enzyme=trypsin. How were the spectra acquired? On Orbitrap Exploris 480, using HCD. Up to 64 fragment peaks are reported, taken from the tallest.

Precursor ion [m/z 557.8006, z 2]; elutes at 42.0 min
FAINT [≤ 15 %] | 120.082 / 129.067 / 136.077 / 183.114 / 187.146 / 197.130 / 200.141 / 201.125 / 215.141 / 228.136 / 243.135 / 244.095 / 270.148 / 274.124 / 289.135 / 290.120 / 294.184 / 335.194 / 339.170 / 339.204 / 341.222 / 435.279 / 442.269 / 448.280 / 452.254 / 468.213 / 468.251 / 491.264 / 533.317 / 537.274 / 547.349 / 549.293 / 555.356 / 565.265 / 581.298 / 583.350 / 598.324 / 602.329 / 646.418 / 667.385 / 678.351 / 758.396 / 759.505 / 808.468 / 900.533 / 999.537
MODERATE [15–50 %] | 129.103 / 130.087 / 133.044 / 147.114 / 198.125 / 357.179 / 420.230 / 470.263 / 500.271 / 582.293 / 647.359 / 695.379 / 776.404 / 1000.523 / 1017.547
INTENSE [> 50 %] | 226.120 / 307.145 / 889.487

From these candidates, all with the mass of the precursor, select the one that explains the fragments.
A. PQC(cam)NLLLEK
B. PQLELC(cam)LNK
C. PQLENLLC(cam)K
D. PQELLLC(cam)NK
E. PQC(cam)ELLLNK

Option C. Number of matched b and y ions: 4 for A, 8 for B, 14 for C, 6 for D and 4 for E.

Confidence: 99%
Explained peaks: {"y1-H2O": 129.103, "y1-NH3": 130.087, "immonium C(cam)": 133.044, "y1": 147.114, "a2": 198.125, "int NL-CO": 200.141, "int LE-CO": 215.141, "b2": 226.120, "int NL": 228.136, "int LE": 243.135, "int EN": 244.095, "int LC(cam)": 274.124, "y2-H2O": 289.135, "y2-NH3": 290.120, "y2": 307.145, "int LEN-H2O": 339.170, "b3": 339.204, "int NLL": 341.222, "int LEN": 357.179, "y3": 420.230, "b4": 468.251, "int LENL": 470.263, "y8-H2O^2+": 500.271, "y4": 533.317, "prec-NH3^2+": 549.293, "b5-NH3": 565.265, "b5": 582.293, "y5": 647.359, "a6": 667.385, "b6-NH3": 678.351, "b6": 695.379, "y6-H2O": 758.396, "y6": 776.404, "b7": 808.468, "y7": 889.487, "y8-H2O": 999.537, "y8-NH3": 1000.523, "y8": 1017.547}